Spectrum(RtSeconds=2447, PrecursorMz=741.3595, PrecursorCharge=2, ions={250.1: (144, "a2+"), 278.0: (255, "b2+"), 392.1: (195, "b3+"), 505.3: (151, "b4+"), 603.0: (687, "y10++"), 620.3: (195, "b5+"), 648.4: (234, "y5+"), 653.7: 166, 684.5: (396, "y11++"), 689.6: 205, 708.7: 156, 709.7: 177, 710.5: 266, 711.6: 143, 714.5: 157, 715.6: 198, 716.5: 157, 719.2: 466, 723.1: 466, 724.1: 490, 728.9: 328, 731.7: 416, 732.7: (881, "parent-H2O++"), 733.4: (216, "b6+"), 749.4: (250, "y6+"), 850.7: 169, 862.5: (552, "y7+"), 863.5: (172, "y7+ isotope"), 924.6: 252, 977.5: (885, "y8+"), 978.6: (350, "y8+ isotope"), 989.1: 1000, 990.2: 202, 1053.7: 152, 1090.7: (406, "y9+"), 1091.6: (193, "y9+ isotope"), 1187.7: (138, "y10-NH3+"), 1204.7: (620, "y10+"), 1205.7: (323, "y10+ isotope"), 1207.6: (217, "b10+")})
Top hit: NYNLDITEEDKK
Posterior probability: 0.99
Mods: none
Formula: C63H100N16O25
Precursor mass error: -0.1 ppm
Intensity explained: 57%
Bond coverage: 8 of 11
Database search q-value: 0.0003
Protein: 6-phospho-beta-glucosidase, bglA7 (bglA7, Q184X3)

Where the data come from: The origin of the sample is Clostridioides difficile 630. Sample conditions: strain: 630Δerm; material: cells; extract: cytosolic protein fraction; medium: brain heart infusion (BHI) complex medium; time: late exponential phase; internal standard: 15N-labelled cells grown on 15N-CDCM. Digest: trypsin. Acquired on LTQ Orbitrap Velos with CID. Expect fragment mass errors of up to 0.5 m/z.